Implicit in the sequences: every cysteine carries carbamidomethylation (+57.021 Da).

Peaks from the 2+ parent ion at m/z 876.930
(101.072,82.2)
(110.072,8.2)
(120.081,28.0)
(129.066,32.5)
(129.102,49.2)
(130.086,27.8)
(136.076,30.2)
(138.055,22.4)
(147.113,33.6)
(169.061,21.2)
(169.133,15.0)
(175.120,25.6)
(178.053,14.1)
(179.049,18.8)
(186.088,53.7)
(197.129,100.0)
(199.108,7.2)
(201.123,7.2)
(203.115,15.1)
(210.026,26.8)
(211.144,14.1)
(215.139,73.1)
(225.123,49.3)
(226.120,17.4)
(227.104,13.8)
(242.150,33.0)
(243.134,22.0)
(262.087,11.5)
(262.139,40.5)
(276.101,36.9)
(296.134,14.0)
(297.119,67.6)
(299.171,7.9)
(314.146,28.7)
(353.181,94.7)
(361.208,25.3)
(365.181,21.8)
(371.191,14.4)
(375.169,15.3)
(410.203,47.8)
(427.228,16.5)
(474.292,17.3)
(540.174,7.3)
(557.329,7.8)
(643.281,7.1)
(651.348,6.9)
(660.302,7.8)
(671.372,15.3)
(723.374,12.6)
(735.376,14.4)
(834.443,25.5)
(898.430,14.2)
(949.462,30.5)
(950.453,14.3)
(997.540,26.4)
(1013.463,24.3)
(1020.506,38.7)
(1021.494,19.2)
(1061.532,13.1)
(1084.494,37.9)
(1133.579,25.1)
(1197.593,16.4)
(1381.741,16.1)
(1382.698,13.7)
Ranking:
#1 ELQGQLADYNM(+15.99)LVDK, near certain, 99%
Modifications: oxidation on M11
Molecular formula: C75H121N19O27S
Monoisotopic mass: 1751.8400 Da
Source protein: Intraflagellar transport protein 74 homolog (IFT74, Q96LB3)
Protein positions: 145-159
Observed mass: 1751.845 Da
What each peak is:
101.072 imm. Q
129.102 y1-H2O
130.086 y1-NH3
136.076 imm. Y
147.113 y1
215.139 a2
225.123 b2-H2O
243.134 b2
262.139 y2
299.171 internal LQG
314.146 internal QGQ
353.181 b3-H2O
361.208 y3
371.191 b3
375.169 internal NM(+15.99)L
410.203 b4-H2O
427.228 internal LQGQ
474.292 y4
540.174 internal DYNM(+15.99)
557.329 y5-CH4SO
651.348 b6-H2O
671.372 y6-CH4SO
723.374 b7-NH3
735.376 y6
898.430 y7
949.462 y8-CH4SO
1013.463 y8
1020.506 y9-CH4SO
1084.494 y9
1133.579 y10-CH4SO
1197.593 y10

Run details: Derived from Homo sapiens. Experimental condition: material: ejaculated spermatozoa. The digesting enzyme was trypsin. Ion dissociation was performed by HCD.